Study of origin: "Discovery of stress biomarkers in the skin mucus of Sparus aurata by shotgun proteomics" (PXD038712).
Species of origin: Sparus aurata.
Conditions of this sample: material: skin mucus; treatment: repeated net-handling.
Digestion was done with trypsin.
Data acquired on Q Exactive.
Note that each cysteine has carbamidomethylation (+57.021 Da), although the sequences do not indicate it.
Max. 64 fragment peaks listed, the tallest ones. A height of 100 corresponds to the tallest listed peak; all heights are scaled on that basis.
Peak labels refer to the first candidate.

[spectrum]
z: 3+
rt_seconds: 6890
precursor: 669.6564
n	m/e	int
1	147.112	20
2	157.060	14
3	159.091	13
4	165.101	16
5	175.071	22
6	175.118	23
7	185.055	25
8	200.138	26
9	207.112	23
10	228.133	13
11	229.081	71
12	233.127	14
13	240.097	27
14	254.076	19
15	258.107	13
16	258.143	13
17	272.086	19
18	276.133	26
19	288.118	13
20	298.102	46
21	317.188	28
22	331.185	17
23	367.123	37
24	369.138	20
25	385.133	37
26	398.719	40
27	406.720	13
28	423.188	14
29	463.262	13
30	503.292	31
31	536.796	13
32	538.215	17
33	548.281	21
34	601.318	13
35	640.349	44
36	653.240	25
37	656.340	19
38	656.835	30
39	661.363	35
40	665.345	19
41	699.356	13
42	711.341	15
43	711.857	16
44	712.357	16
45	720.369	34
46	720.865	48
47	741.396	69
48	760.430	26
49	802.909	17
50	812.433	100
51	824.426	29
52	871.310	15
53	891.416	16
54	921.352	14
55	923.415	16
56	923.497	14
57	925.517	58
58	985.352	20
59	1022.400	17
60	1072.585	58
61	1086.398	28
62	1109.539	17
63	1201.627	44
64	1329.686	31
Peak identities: 157.060 -> int. SS-H2O, 175.071 -> int. SS, 175.118 -> y1, 229.081 -> b2, 240.097 -> int. QE-H2O, 258.107 -> int. QE, 276.133 -> int. FQ, 288.118 -> a3, 298.102 -> b3-H2O, 385.133 -> b4-H2O, 406.720 -> y7++, 463.262 -> y8++, 503.292 -> y4, 536.796 -> y9++, 601.318 -> y10++, 640.349 -> y5, 656.340 -> y11-H2O++, 656.835 -> y11-NH3++, 665.345 -> y11++, 720.369 -> y12-H2O++, 720.865 -> y12-NH3++, 741.396 -> y6, 802.909 -> y13++, 812.433 -> y7, 925.517 -> y8, 1072.585 -> y9, 1201.627 -> y10, 1329.686 -> y11
Match: (+42.01)-ADSSFQQEFLATHNTLR
Confidence in the match: 99%
Mods: acetylation on the N-terminus | Theoretical neutral mass: 2005.9494 Da | Share of listed intensity explained: 57% | Cleavages seen: 11 of 16 | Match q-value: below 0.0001 | Source protein: Im:7150988 (LOC115581205, A0A671YVP4) | Position in protein: 2-18